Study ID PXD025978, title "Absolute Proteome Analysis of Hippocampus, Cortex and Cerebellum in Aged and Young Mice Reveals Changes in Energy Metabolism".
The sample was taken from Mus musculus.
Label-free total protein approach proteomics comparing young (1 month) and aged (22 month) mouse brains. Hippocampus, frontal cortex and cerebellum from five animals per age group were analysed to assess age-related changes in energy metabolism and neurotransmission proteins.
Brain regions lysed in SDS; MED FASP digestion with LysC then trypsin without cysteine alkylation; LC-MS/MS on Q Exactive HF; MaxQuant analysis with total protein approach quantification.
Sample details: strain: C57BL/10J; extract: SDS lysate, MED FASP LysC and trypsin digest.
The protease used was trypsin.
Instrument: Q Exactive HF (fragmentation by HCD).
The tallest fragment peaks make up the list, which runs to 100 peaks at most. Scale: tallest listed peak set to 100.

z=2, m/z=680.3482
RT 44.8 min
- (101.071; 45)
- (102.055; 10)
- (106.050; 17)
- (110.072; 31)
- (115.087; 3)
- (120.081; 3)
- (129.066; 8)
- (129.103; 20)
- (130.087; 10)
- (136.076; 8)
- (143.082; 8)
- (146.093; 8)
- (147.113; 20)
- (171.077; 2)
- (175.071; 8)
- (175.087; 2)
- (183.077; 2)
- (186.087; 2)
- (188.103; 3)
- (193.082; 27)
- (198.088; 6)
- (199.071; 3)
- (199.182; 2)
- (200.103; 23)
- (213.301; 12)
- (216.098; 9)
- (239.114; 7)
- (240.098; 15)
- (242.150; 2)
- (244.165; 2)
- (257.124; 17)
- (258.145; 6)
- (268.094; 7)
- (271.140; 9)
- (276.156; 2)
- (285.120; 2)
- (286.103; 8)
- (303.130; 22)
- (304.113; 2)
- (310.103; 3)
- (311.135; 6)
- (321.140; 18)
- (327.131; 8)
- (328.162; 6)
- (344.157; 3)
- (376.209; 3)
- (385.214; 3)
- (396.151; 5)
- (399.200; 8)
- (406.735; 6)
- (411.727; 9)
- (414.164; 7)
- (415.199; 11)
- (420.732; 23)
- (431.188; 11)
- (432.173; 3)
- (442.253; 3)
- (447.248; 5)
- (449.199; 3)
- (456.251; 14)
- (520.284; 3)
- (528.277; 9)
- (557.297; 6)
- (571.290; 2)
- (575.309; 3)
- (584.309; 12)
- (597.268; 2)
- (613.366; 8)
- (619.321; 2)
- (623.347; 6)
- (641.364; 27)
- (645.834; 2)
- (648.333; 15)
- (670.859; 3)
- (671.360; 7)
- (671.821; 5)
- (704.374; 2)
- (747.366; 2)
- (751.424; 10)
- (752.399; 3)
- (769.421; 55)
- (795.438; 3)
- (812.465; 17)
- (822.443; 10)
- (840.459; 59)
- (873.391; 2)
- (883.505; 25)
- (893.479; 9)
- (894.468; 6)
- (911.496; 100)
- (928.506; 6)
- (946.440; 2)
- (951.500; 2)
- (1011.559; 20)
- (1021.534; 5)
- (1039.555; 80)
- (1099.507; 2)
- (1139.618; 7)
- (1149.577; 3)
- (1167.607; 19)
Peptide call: EERLLQAAQQSS
Certainty: 99%
Molecular formula: C55H94N18O22
Precursor mass error: +2.1 ppm
Share of listed intensity explained: 72%
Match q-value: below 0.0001
Measured neutral mass: 1358.682 Da
Peak assignments: 101.071 immonium Q, 102.055 a1, 106.050 y1, 115.087 int AA-CO, 143.082 int AA, 175.071 y2-H2O, 188.103 int QS-CO, 193.082 y2, 198.088 int QS-H2O, 200.103 int QA, 216.098 int QS, 242.150 int LQ, 257.124 int QQ, 271.140 int QAA, 303.130 y3-H2O, 304.113 y3-NH3, 321.140 y3, 328.162 int AQQ, 344.157 int QQS, 376.209 b6-H2O²⁺, 385.214 b6²⁺, 399.200 int QAAQ, 411.727 b7-H2O²⁺, 420.732 b7²⁺, 431.188 y4-H2O, 432.173 y4-NH3, 447.248 b8-H2O²⁺, 449.199 y4, 456.251 b8²⁺, 520.284 b9²⁺, 528.277 b4, 575.309 b10-H2O²⁺, 584.309 b10²⁺, 613.366 a5, 623.347 b5-H2O, 641.364 b5, 752.399 b6-NH3, 769.421 b6, 812.465 a7, 822.443 b7-H2O, 840.459 b7, 883.505 a8, 893.479 b8-H2O, 894.468 b8-NH3, 911.496 b8, 1011.559 a9, 1021.534 b9-H2O, 1039.555 b9, 1139.618 a10, 1167.607 b10